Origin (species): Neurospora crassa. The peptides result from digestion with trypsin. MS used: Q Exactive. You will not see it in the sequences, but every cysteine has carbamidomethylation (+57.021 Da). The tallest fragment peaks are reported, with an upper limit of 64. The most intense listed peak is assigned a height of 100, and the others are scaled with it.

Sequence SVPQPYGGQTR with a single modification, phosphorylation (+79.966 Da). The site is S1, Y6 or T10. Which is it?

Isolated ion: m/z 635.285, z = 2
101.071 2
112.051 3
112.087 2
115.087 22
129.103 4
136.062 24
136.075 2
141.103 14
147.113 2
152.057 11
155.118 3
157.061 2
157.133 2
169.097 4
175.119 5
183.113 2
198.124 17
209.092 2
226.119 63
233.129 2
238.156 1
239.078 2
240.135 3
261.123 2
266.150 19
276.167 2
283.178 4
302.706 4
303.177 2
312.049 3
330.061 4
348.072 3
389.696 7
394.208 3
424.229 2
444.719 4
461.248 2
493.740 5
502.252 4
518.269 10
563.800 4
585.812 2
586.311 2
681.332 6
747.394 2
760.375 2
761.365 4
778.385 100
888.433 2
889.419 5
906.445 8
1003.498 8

S1 bears the modification, and the peptide is S(+79.97)VPQPYGGQTR. y7 at 778.385, y8 at 906.445 and y9 at 1003.498 can be explained by S1 but not by Y6. S1, not T10, is consistent with y5 at 518.269, y7 at 778.385 and y8 at 906.445.

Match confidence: confident
Assigned peaks: 101.071 is Q immonium | 112.087 is R-NH3 immonium | 136.075 is Y immonium | 169.097 is b2-H3PO4 | 175.119 is y1 | 198.124 is int PQ-CO | 226.119 is int PQ | 233.129 is int PY-CO | 239.078 is a2 | 261.123 is int PY | 266.150 is b3-H3PO4 | 276.167 is y2 | 389.696 is y7++ | 394.208 is b4-H3PO4 | 444.719 is y8-H2O++ | 461.248 is y4 | 493.740 is y9-NH3++ | 502.252 is y9++ | 518.269 is y5 | 681.332 is y6 | 760.375 is y7-H2O | 761.365 is y7-NH3 | 778.385 is y7 | 888.433 is y8-H2O | 889.419 is y8-NH3 | 906.445 is y8 | 1003.498 is y9